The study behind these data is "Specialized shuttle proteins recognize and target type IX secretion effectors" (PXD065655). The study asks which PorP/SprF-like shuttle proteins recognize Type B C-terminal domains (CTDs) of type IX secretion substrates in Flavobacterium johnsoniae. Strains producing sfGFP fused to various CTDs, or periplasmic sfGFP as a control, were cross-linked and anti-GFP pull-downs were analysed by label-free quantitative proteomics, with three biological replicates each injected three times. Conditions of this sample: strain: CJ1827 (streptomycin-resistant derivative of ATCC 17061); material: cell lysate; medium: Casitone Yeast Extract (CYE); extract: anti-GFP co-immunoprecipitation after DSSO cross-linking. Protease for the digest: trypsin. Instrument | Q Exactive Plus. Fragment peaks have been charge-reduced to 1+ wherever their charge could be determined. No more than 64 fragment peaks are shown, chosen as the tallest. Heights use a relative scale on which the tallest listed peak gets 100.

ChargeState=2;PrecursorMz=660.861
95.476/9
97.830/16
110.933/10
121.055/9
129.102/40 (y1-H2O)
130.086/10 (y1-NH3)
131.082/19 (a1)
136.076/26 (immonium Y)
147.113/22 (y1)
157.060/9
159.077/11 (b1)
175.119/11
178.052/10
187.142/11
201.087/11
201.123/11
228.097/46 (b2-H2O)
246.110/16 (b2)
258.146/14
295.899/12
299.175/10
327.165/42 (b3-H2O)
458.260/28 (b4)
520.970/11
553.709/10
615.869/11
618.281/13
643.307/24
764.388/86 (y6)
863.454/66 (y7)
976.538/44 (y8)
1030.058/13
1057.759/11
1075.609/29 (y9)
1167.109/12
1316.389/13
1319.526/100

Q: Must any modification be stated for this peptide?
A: Yes, the peptide carries carbamidomethylation on the N-terminus.

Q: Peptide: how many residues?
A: 11 amino acid residues.

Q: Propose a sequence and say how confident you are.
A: (cam)-TSVIVPDNYKK (85%); anything else (15%)

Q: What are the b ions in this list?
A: b1, b2 and b4.

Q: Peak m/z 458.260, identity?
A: The annotation at m/z 458.260 is b4, which stands for the first 4 residues (TSVI), charge 1+.

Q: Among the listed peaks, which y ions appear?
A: y1, y6, y7, y8 and y9.

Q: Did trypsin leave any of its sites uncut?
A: Uncut after K10; total 1.